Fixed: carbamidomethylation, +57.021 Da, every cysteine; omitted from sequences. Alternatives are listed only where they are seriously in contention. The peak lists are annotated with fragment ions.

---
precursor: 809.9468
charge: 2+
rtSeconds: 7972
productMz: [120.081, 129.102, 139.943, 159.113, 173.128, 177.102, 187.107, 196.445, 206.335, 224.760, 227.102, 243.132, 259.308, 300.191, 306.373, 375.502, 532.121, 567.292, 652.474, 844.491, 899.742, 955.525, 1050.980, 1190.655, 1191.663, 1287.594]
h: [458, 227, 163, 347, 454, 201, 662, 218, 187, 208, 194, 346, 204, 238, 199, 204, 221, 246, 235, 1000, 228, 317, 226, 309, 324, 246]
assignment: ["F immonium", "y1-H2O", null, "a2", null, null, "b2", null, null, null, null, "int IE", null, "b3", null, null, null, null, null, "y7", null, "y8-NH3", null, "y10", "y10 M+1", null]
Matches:
- SVIEFAQPLCTILK - 90%
Formula: C74H123N17O21S | Theoretical neutral mass: 1617.8800 Da | Precursor error: -0.6 ppm | Cleavages seen: 4 of 13 | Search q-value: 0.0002 | From protein: Protein FAM111A-like (LOC115589220, A0A671UJ99) | Location: 534-547 | Taxon: Sparus aurata

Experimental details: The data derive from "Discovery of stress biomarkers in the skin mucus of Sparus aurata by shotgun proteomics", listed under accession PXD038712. Sample source (organism): Sparus aurata. The sample: material: skin mucus; treatment: hypoxia. Enzyme: trypsin. For these measurements the instrument was Q Exactive.